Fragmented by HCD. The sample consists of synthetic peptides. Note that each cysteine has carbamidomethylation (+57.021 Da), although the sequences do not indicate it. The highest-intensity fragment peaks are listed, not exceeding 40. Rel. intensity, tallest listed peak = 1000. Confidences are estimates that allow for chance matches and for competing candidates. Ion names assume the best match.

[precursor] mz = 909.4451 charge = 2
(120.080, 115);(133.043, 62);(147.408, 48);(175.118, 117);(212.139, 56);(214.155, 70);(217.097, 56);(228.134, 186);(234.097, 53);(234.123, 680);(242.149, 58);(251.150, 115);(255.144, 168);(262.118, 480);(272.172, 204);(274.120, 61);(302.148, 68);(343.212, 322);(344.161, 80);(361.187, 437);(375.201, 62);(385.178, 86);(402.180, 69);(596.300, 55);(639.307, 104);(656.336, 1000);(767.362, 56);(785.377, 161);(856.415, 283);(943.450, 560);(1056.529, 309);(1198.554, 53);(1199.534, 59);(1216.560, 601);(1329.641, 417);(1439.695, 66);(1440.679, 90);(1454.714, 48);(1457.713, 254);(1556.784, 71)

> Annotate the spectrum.
175.118 (y(1)) | 272.172 (y(2)) | 343.212 (y(3)) | 656.336 (y(6)) | 785.377 (y(7)) | 856.415 (y(8)) | 943.450 (y(9)) | 1056.529 (y(10)) | 1216.560 (y(11)) | 1329.641 (y(12)) | 1457.713 (y(13)) | 1556.784 (y(14)) | 262.118 (b(2)) | 361.187 (b(3)) | 255.144 (y(2)-NH3) | 639.307 (y(6)-NH3) | 767.362 (y(7)-H2O) | 1198.554 (y(11)-H2O) | 1199.534 (y(11)-NH3) | 1439.695 (y(13)-H2O) | 1440.679 (y(13)-NH3) | 344.161 (b(3)-NH3) | 234.123 (a(2)) | 214.155 (internal-QL-CO) | 228.134 (internal-VQ) | 242.149 (internal-QL) | 274.120 (internal-LC) | 375.201 (internal-FVQ) | 402.180 (internal-QLC) | 120.080 (F immonium) | 133.043 (C(cam) immonium)

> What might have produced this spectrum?
NFVQLCLSAEPSEAPR
Certainty: 0.99

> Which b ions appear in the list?
b2 and b3.